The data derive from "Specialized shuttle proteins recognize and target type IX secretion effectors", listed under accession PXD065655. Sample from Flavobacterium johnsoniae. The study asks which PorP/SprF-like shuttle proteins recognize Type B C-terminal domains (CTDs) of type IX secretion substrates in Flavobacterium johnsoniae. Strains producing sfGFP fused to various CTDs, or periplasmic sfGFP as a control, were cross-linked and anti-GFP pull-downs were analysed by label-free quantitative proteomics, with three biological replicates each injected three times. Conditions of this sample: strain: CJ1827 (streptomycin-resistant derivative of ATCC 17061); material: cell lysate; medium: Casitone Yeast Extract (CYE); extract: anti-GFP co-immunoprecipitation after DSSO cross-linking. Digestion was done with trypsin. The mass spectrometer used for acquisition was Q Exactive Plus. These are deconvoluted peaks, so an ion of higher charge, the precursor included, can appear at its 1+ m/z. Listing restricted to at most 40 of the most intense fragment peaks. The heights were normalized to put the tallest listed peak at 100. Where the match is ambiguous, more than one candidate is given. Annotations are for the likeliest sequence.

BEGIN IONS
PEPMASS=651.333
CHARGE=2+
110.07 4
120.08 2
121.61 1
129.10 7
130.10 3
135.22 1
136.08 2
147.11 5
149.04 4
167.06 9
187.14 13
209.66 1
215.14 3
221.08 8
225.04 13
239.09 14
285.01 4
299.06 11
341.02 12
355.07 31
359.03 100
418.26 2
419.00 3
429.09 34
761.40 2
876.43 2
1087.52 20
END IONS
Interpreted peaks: [(147.11, "y1"), (418.26, "y4"), (761.40, "y7"), (876.43, "y8"), (1087.52, "y10"), (215.14, "b2"), (129.10, "y1-H2O"), (187.14, "a2")]
Peptide matches:
* TIPNDEVDAVTK 90%
Elemental formula: C55H92N14O22; Theoretical neutral mass: 1300.6511 Da; Explained intensity: 17%; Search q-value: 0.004; Neutral mass: 1300.651 Da; Specificity: one end was not made by the enzyme